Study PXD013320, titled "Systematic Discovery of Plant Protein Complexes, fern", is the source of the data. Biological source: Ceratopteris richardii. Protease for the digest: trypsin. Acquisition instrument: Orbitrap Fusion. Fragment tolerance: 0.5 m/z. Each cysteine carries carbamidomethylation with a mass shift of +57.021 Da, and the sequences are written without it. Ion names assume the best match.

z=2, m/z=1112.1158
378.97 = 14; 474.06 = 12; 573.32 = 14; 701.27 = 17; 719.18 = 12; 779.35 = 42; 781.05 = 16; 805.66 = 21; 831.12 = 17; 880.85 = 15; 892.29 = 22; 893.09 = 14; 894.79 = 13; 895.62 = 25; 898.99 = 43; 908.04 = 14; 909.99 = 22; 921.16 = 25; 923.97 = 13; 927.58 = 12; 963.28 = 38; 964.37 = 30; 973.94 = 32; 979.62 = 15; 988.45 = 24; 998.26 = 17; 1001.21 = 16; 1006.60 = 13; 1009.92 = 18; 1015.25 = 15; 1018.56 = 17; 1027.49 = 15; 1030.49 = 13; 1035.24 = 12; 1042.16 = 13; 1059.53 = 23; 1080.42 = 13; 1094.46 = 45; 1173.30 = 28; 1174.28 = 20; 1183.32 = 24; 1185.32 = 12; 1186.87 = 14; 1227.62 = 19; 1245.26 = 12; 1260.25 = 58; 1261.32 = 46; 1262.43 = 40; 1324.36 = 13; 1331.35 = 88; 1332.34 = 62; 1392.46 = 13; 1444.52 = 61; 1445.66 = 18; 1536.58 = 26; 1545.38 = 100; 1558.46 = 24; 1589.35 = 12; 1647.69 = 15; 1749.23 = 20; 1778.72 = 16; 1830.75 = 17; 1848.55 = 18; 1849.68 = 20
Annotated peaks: 474.06 y4, 573.32 y5 +V, 701.27 y7 +GA, 988.45 y10 +GTE, 1059.53 y11 +A, 1173.30 y12 +N, 1260.25 y13 +S, 1331.35 y14 +A, 1444.52 y15 +I, 898.99 y19++, 892.29 b9, 963.28 b10 +A, 1778.72 y19-H2O, 1830.75 b20-H2O, 779.35 b8 or y16++, 1174.28 y12 isotope, 1261.32 y13 isotope, 1332.34 y14 isotope, 1445.66 y15 isotope
First choice: ALLEPAALIASNAGTEGAVVVEK [confident, 99%]
Modified residues: none
Molecular formula: C98H167N25O33
Precursor error: +0.6 ppm
Explained intensity: 42%
Backbone bonds with an ion: 10 of 22
Protein: Uncharacterized protein (KP509_01G061000, A0A8T2VDJ4)
Organism: Ceratopteris richardii
Neutral mass: 2222.217 Da
Stretches of unproven order: A1-E4, P5-L8, G14-E16, G17-A18, V20-K23